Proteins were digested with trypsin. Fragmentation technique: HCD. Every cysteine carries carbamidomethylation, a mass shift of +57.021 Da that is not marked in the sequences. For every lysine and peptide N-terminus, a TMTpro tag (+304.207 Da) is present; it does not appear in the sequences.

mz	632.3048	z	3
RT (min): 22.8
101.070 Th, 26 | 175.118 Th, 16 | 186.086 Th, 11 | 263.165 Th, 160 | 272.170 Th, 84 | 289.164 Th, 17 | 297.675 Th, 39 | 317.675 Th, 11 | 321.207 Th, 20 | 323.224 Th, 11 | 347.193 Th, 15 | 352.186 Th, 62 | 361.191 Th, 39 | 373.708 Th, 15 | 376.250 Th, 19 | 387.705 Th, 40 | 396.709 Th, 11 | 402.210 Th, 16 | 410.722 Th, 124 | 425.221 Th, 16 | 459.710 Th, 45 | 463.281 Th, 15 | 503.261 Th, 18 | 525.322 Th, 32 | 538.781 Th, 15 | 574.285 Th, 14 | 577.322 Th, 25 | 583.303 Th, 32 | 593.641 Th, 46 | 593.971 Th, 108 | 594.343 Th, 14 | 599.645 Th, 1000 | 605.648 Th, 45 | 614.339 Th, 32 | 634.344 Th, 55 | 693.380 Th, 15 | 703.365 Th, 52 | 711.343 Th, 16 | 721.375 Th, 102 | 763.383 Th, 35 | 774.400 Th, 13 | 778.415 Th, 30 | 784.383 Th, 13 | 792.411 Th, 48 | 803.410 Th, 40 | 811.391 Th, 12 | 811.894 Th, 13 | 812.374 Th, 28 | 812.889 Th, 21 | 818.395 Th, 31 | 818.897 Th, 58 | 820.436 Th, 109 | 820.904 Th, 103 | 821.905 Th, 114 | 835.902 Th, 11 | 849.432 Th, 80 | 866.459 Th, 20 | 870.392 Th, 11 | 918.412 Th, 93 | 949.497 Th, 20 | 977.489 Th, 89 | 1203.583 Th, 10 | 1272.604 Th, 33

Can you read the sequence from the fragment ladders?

Precursor: m/z 632.3048; charge: 3+; neutral mass: 1893.893 Da.

y ions: C-terminus first, starting mass water plus a proton (19.018):
y1 175.118: +156.100 = R
y2 272.170: +97.052 = P
y4 525.322: +253.152 = a mass that would fit P + R
y(n) 918.412: +393.090 = a gap, not read here
End of the y ladder to MH+: 976.49 = a gap, not read here

With a proton (1.007) as the starting point, the b ladder from the N-terminus reads:
b1 376.250: +375.243 = A with the terminal +304.21
b2 463.281: +87.031 = S
b(n) 577.322: +114.041 = possibly N, or G + G
b(n) 634.344: +57.022 = G
b(n) 721.375: +87.031 = S
b(n) 792.411: +71.036 = A
b(n) 849.432: +57.021 = G
b(n) 977.489: +128.057 = Q
b(n) 1203.583: +226.094 = a mass that would fit E + P

Across the two ladders, b 1203.583 to the complement of y 525.322: 167.00 = S(+79.97)

Combined: AS<114.041>GSAGQ<226.094>S(ph)<253.152>PR. These steps give only the mass of each gap.

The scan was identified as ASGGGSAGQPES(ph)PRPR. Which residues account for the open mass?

Gap 114.041 -> GG (114.043)
Gap 226.094 -> PE (226.095)
Gap 253.152 -> PR (253.154)
Its calculated mass is 1893.902 Da, and the precursor gives 1893.893.

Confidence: 0.99
Assignments:
101.070,imm Q
175.118,y1
186.086,int(GQ)
263.165,y4(2+)
272.170,y2
297.675,y5-H3PO4(2+)
376.250,b1
410.722,y7-H3PO4(2+)
459.710,y7(2+)
463.281,b2
503.261,y9-H3PO4(2+)
525.322,y4
538.781,y10-H3PO4(2+)
577.322,b4
594.343,y5-H3PO4
599.645,precursor-H3PO4(3+)
634.344,b5
693.380,a6
703.365,b6-H2O
711.343,y15-H3PO4(2+)
721.375,b6
763.383,b14-H3PO4(2+)
774.400,b7-H2O
792.411,b7
812.374,b14(2+)
820.436,y7-H3PO4
849.432,b8
918.412,y7
949.497,a9
977.489,b9
1203.583,b11
1272.604,b12-H3PO4